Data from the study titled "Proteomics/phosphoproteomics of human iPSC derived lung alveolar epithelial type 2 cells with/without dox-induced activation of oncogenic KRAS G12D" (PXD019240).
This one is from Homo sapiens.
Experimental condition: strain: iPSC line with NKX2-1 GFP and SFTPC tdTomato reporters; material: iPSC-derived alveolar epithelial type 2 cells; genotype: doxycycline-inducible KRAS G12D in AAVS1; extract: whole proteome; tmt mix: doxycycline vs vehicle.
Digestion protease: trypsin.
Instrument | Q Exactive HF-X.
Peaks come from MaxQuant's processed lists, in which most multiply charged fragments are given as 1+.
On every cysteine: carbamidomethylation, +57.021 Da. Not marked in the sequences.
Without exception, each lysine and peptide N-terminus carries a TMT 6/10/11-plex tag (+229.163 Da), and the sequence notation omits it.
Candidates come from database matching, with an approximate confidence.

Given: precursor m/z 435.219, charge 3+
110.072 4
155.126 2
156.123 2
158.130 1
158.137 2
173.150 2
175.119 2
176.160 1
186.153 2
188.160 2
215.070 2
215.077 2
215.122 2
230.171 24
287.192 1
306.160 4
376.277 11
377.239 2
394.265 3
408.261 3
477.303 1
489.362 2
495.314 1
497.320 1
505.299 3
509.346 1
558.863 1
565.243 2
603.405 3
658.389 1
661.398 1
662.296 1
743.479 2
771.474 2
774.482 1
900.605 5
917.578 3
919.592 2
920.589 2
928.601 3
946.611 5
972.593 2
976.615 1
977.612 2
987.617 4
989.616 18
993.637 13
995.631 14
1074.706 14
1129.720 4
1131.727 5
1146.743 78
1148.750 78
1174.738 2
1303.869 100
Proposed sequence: FQHPGSDMR
Confidence in the match: 0.90
Molecular formula: C53[13C]4H87N16[15N]O16S; Calculated mass: 1302.6342 Da; Matched intensity: 10%; Backbone bonds with an ion: 6 of 8; Protein match: Caveolae-associated protein 2 (CAVIN2, O95810); Location: 11-19
Identified fragments: immonium H at 110.072; y1 at 175.119; cleaved tag at 230.171; y2 at 306.160; b1 at 377.239; a2 at 477.303; b2 at 505.299; y5 at 565.243; y6 at 662.296